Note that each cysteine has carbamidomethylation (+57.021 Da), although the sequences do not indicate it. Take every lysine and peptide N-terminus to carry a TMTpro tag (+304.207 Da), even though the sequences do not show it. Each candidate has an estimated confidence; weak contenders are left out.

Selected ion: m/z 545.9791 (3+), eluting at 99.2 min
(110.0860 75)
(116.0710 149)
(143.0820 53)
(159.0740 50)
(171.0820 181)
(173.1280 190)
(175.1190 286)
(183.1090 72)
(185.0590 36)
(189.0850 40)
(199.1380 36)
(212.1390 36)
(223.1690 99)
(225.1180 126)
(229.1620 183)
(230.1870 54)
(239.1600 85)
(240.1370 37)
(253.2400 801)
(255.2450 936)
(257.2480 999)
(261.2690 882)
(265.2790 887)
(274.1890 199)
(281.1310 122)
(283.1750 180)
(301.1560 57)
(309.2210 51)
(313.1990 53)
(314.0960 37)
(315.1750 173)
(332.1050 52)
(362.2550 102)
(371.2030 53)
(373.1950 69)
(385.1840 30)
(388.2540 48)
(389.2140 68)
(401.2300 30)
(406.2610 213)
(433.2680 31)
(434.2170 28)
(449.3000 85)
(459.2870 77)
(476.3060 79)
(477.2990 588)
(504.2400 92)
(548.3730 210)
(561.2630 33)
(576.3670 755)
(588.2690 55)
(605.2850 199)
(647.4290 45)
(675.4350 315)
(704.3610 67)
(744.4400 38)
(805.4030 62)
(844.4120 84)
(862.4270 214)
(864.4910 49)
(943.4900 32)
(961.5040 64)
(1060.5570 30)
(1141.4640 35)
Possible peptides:
  TAVVVGTVTDDVR | 0.99
Modified residues: only the fixed ones
Molecular formula: C64[13C]7H123N17[15N]2O24
Calculated mass: 1634.9164 Da
Observed mass: 1634.915 Da
Order not fixed by the main ion series: none
Fragment matches:
y1	175.1190
y2	274.1890
y3-H2O	371.2030
y3	389.2140
b1	406.2610
a2	449.3000
b2-H2O	459.2870
b2	477.2990
y4	504.2400
a3	548.3730
b3	576.3670
y5	605.2850
b4	675.4350
y6	704.3610
y7	805.4030
y8-H2O	844.4120
y8	862.4270
y9-H2O	943.4900
y9	961.5040
y10	1060.5570

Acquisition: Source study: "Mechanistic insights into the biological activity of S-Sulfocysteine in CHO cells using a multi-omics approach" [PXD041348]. The origin of the sample is Cricetulus griseus. Conditions of this sample: run type: fraction series; strain: CHO-K1 GS; material: cells; extract: tryptic peptides, high pH reversed-phase fraction; fraction: fraction 2. enzyme=trypsin. Acquired on timsTOF Pro.